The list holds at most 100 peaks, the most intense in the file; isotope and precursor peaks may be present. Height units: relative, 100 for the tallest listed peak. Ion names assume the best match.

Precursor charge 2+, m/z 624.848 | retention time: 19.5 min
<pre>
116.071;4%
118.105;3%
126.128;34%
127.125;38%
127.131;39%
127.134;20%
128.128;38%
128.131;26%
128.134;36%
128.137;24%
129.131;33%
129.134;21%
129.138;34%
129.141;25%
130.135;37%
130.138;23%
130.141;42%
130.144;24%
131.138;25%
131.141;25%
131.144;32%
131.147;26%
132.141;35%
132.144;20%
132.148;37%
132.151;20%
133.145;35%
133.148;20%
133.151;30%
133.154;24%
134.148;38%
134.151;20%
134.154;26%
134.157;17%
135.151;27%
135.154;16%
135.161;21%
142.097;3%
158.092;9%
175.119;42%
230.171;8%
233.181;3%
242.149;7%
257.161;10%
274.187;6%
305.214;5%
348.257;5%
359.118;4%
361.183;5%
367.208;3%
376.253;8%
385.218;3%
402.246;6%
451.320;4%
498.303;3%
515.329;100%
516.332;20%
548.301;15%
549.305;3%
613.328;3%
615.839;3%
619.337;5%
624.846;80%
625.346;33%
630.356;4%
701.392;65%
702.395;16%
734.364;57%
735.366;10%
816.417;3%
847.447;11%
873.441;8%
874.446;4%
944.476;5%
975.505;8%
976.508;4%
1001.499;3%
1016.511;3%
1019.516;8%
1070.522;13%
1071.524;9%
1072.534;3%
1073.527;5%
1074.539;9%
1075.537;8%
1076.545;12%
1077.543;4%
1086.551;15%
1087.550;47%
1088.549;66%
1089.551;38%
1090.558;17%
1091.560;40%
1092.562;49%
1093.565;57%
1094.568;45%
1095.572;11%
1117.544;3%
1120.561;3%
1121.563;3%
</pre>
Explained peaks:
175.119	y1
274.187	y2
402.246	y3
515.329	y4
630.356	y5
701.392	y6
816.417	y7
873.441	y8
376.253	b1
548.301	b3
619.337	b4
734.364	b5
847.447	b6
975.505	b7
158.092	y1-NH3
257.161	y2-NH3
385.218	y3-NH3
498.303	y4-NH3
613.328	y5-NH3
348.257	a1
615.839	precursor-H2O²⁺
624.846	precursor²⁺
242.149	internal LQ
359.118	internal GDAD
305.214	tag ion
126.128	tag reporter
127.125	tag reporter
127.131	tag reporter
127.134	tag reporter
128.128	tag reporter
128.131	tag reporter
128.134	tag reporter
128.137	tag reporter
129.131	tag reporter
129.134	tag reporter
129.138	tag reporter
129.141	tag reporter
130.135	tag reporter
130.138	tag reporter
130.141	tag reporter
130.144	tag reporter
131.138	tag reporter
131.141	tag reporter
131.144	tag reporter
131.147	tag reporter
132.141	tag reporter
132.144	tag reporter
132.148	tag reporter
132.151	tag reporter
133.145	tag reporter
133.148	tag reporter
133.151	tag reporter
133.154	tag reporter
134.148	tag reporter
134.151	tag reporter
134.154	tag reporter
134.157	tag reporter
135.151	tag reporter
135.154	tag reporter
135.161	tag reporter
516.332	y4 13C
549.305	b3 13C
625.346	precursor²⁺ 13C
702.395	y6 13C
735.366	b5 13C
874.446	y8 13C
976.508	b7 13C
Call: [TMTpro]-AGDADLQVR
Conf.: 99%
Chemical formula: C46[13C]7H90N14[15N]2O18
Monoisotopic mass: 1247.6795 Da
Cleavages seen: 8 of 8
Measured neutral mass: 1247.681 Da

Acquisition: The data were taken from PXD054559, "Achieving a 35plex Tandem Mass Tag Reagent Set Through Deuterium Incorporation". The origin of the sample is Homo sapiens. The sample: material: cells. Proteins were digested with trypsin. The spectra were recorded with HCD fragmentation.